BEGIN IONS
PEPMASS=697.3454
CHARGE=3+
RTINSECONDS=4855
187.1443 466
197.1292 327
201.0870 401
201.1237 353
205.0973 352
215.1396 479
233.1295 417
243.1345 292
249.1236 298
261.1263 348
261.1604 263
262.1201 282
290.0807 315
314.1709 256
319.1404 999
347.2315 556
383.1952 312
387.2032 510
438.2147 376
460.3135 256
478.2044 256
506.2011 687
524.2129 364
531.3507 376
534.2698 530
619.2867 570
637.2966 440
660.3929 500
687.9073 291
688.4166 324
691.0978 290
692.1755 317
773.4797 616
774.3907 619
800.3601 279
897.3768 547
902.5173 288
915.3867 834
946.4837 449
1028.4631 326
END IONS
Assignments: internal-LEA 314.1709, y3+ 347.2315, y4+ 460.3135, b4-H2O+ 506.2011, b4+ 524.2129, y5+ 531.3507, b5-H2O+ 619.2867, b5+ 637.2966, y6+ 660.3929, y7+ 773.4797, b6+ 800.3601, b7-H2O+ 897.3768, y8+ 902.5173, b7+ 915.3867, b8+ 1028.4631
Putative IDs:
* EEQHLYDLC[+57.0215]ELEALSLK (prob. 0.99)
Modified residues: carbamidomethylation on C9
Formula: C91H144N22O32S
Precursor error: +5.1 ppm
Explained intensity: 41%
Measured neutral mass: 2089.014 Da
Order not fixed by the main ion series: E1-H4, S15-K17

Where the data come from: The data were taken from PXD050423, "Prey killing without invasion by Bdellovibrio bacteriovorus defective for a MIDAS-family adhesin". Sample conditions: organism: Escherichia coli prey with Bdellovibrio bacteriovorus predator; strain: B. bacteriovorus HD100 Δbd0875 on E. coli S17-1; material: empty bdelloplasts enriched by Percoll gradient; genotype: predator deletion of bd0875 (MIDAS adhesin). The digest was prepared with trypsin. MS instrument: Q Exactive | fragmentation: HCD.